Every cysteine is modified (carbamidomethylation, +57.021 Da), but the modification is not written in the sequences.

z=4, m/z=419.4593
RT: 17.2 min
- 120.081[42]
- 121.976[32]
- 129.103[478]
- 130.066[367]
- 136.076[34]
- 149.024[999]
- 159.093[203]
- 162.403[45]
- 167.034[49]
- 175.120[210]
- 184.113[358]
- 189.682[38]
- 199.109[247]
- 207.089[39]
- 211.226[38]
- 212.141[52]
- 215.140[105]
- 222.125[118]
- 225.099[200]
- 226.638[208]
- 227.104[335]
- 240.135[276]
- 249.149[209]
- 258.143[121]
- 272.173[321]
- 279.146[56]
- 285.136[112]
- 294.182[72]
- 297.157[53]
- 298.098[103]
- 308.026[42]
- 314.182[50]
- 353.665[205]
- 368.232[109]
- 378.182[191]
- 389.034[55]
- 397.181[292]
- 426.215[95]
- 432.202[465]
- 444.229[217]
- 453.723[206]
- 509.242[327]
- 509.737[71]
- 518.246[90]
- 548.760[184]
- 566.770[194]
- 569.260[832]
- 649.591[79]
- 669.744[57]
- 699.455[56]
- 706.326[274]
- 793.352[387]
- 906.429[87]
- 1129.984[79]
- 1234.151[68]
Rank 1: EKWVPEISHHCPR
Match confidence: very high
Other contenders: none found
PTMs: only the fixed ones | Matched intensity: 60% | Neutral mass: 1673.808 Da | Order taken from the database: E1-K2
Labelled peaks:
- immonium W, 159.09
- y1, 175.12
- internal-PE-28, 199.11
- internal-SH-18, 207.09
- internal-SH, 225.10
- internal-PE, 227.10
- b2-18, 240.14
- b2, 258.14
- y2, 272.17
- y4^2, 285.14
- internal-HC, 298.10
- y5^2, 353.67
- y9^3, 378.18
- y6^2, 397.18
- b3-18, 426.22
- y3, 432.20
- b3, 444.23
- y7^2, 453.72
- y8-18^2, 509.24
- y8-17^2, 509.74
- y8^2, 518.25
- y9^2, 566.77
- y4, 569.26
- y5, 706.33
- y6, 793.35
- y7, 906.43

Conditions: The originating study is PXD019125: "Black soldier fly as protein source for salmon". Material from Salmo salar was analysed. Skin mucus soluble protein (20 µg in PBS, pH 8 with ammonium bicarbonate) digested with trypsin overnight; nanoLC (Ultimate 3000) coupled to Q Exactive LC-MS/MS; MaxQuant label-free (MaxLFQ) quantification against salmon proteome. Recorded for this sample: material: skin mucus; time: 7 weeks of feeding. The proteins had been digested by trypsin. Instrument and fragmentation method: Q Exactive, HCD.